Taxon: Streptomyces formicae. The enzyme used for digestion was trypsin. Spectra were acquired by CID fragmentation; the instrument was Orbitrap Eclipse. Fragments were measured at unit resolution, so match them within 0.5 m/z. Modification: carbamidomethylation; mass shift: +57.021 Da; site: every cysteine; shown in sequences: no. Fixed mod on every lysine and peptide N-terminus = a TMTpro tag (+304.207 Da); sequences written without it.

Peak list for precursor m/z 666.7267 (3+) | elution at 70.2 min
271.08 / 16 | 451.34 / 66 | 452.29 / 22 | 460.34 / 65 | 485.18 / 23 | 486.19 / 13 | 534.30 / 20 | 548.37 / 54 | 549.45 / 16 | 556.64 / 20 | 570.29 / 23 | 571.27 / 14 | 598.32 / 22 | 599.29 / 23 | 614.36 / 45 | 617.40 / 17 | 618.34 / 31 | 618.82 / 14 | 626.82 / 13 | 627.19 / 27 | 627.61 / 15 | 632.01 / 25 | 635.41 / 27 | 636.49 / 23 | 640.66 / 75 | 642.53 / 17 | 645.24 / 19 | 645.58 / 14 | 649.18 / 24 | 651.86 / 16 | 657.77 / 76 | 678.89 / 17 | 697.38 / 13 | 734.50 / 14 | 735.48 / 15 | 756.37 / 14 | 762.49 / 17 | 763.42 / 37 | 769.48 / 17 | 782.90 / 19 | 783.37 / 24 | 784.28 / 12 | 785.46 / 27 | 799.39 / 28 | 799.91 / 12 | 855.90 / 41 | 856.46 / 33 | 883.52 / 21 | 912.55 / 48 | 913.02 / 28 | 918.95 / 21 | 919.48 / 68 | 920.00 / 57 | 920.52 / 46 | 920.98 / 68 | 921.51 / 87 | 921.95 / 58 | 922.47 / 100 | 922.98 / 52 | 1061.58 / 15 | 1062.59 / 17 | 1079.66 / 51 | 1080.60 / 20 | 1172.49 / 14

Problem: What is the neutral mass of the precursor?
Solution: In daltons, 1997.158, from (m/z − 1.00728) × 3.

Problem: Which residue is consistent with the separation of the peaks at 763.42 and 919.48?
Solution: Observed difference: 156.06. Matching residue: arginine (R). Residue mass: 156.10.

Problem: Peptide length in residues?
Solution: A total of 16 residues.

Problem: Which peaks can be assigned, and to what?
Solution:
- 642.53: y6
- 883.52: y9
- 1079.66: y11
- 618.34: y12²⁺
- 783.37: y15²⁺
- 763.42: b4
- 919.48: b5
- 460.34: b5²⁺
- 1172.49: b8
- 678.89: b10²⁺
- 756.37: b12²⁺
- 799.39: b13²⁺
- 855.90: b14²⁺
- 912.55: b15²⁺
- 735.48: a4
- 1080.60: y11+i

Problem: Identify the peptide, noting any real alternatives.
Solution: EVTERPVGLAPGSLLR (secure)

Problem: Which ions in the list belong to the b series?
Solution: b4, b5, b8, b10, b12, b13, b14 and b15.